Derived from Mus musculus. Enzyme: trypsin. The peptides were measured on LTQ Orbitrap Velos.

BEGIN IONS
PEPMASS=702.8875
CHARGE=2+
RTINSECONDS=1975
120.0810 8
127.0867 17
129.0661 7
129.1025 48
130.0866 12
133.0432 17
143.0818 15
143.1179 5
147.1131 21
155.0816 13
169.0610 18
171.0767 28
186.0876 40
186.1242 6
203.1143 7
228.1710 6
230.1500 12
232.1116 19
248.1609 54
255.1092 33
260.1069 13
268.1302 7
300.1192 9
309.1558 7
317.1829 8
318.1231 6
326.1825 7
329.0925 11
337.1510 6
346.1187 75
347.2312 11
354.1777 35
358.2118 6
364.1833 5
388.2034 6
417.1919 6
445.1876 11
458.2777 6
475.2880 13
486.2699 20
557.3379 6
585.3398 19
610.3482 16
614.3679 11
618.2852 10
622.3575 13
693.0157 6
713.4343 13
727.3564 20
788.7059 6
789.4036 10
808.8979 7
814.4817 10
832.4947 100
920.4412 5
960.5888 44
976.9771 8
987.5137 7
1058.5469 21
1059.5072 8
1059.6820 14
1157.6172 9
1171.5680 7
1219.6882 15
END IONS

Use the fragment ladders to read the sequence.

The neutral mass is 1403.760 Da for the 2+ precursor at m/z 702.8875.

For the y series, read from the C-terminus and start from water plus a proton (19.018):
y1 147.1131: +128.0953 = K
y2 248.1609: +101.0478 = T
y3 347.2312: +99.0703 = V
y? 475.2880: +128.0568 = a gap (could be Q, or A + G, in either order)
y? 622.3575: +147.0695 = F
y? 832.4947: +210.1372 = a gap (could be L/I + P, in either order)
y? 960.5888: +128.0941 = K
y? 1219.6882: +259.0994 = a gap (could be C(+57.02) + V, or M + Q, in either order)
Last y ion to MH+: 185.08 = a gap (could be A + N, or G + Q, in either order)

Reading the b ions from the N-terminus, with a proton (1.007) as the start:
b2 186.0876: +185.0803 = a gap (could be A + N, or G + Q, in either order)
b3 346.1187: +160.0311 = C(+57.02)
b4 445.1876: +99.0689 = V
b? 987.5137: +542.3261 = a gap that this step does not resolve
b? 1058.5469: +71.0332 = A
b? 1157.6172: +99.0703 = V
Step from the final b ion to the whole peptide (MH+ - H2O): 229.14 = a gap (could be K + T, in either order)

Between the cleavages of b 987.5137 and y 475.2880, by the precursor mass: 57.03 = G

Putting the steps together: (185.0803 Da)C(cam)VK(210.1372 Da)FGAVTK. This is not a full sequence.

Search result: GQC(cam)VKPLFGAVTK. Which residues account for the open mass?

185.0803 = GQ (calculated 185.080)
210.1372 = PL (calculated 210.137)
Calculated mass 1403.760 Da; observed 1403.760 Da.

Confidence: 0.99
Fragment annotation: y1 at 147.1131, y2 at 248.1609, y3 at 347.2312, y5 at 475.2880, y6 at 622.3575, y8 at 832.4947, y9 at 960.5888, y11 at 1219.6882, y11^2+ at 610.3482, b2 at 186.0876, b3 at 346.1187, b4 at 445.1876, b9 at 987.5137, b10 at 1058.5469, b11 at 1157.6172, y1-18 at 129.1025, y1-17 at 130.0866, y2-18 at 230.1500, y8-18 at 814.4817, b2-17 at 169.0610, b3-17 at 329.0925, a3 at 318.1231, a4 at 417.1919, internal GA at 129.0661, internal VK at 228.1710, internal C(cam)V-28 at 232.1116, internal C(cam)V at 260.1069, internal PLF at 358.2118, internal C(cam)VK at 388.2034, internal PLFGA at 486.2699, internal PLFGAV at 585.3398, imm F at 120.0810, imm C(cam) at 133.0432